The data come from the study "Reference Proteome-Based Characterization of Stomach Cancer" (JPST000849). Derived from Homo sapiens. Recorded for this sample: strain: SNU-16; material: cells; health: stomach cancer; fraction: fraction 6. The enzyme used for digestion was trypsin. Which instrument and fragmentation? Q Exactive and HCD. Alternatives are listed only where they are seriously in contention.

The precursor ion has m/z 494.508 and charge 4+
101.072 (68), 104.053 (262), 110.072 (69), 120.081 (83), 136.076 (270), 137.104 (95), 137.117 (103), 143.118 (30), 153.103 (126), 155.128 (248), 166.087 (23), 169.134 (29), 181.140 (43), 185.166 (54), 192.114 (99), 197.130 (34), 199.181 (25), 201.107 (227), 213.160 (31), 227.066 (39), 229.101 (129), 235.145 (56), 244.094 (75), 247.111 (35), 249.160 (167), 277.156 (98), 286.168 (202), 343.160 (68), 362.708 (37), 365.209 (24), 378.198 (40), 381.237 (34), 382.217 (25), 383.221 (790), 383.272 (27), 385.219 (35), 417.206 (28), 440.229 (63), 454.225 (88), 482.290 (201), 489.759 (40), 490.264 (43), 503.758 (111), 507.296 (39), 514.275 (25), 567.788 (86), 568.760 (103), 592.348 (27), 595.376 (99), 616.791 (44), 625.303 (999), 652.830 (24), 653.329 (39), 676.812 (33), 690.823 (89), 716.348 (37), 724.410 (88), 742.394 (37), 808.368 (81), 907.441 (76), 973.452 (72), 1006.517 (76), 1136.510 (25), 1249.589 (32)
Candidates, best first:
1. LYEQHHVVQDMLVPMK[Label:13C(6)15N(2)] - 99%
Elemental formula: C82[13C]6H139N21[15N]2O24S2
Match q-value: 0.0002
From protein: Delta(24)-sterol reductase (DHCR24, Q15392)
Position in protein: 377-392
Organism: Homo sapiens
Observed mass: 1974.003 Da
Peak annotations: y1 at 155.128, y2 at 286.168, y3 at 383.221, y3²⁺ at 192.114, y4 at 482.290, y5 at 595.376, b2 at 277.156, b6 at 808.368, b7 at 907.441, b7²⁺ at 454.225, b8 at 1006.517, b8²⁺ at 503.758, b9²⁺ at 567.788, b10 at 1249.589, b10²⁺ at 625.303, b10³⁺ at 417.206, b11²⁺ at 690.823, y1-H2O at 137.117, y3-H2O at 365.209, b10-NH3²⁺ at 616.791, a2 at 249.160, a3 at 378.198, int. VP-CO at 169.134, int. LV-CO at 185.166, int. VP at 197.130, int. PM-CO at 201.107, int. LV at 213.160, int. PM at 229.101, int. QD at 244.094, int. VQD at 343.160, Imm-Q at 101.072, Imm-M at 104.053, Imm-H at 110.072, Imm-Y at 136.076